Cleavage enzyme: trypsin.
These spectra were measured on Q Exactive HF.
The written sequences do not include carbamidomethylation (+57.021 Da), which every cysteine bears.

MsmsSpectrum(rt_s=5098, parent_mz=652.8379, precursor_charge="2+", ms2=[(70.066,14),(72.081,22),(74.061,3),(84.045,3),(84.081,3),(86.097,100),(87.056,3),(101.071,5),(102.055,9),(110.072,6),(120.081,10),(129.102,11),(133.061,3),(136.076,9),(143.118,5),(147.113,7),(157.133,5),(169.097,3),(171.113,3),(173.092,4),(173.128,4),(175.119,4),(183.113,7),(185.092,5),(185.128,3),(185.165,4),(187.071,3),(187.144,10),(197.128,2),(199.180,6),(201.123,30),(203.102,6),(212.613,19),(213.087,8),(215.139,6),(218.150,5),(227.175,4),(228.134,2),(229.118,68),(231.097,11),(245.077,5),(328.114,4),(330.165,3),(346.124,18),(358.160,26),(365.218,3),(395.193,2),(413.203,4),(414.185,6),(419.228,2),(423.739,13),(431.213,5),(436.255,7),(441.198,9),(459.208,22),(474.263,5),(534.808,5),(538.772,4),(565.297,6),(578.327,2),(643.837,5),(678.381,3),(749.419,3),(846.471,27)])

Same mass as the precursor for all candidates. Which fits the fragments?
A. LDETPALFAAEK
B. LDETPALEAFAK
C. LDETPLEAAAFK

Choice B (LDETPALEAFAK). b and y ions that find a matching peak: 10 for A, 13 for B and 10 for C.

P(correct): 99%
What each peak is:
Imm-P 70.066
Imm-T 74.061
Imm-E-H2O 84.045
Imm-K-NH3 84.081
Imm-L/I 86.097
Imm-E 102.055
Imm-F 120.081
y1-H2O 129.102
y1 147.113
int AL-CO 157.133
int PA 169.097
int AL 185.128
a2 201.123
int ET-CO 203.102
int ET-H2O 213.087
y2 218.150
b2 229.118
int ET 231.097
int DE 245.077
int DET-H2O 328.114
a3 330.165
int DET 346.124
b3 358.160
y3 365.218
y4-NH3 419.228
y8++ 423.739
a4 431.213
y4 436.255
b4-H2O 441.198
b4 459.208
y9++ 474.263
y5 565.297
precursor-H2O++ 643.837
y6 678.381
y7 749.419
y8 846.471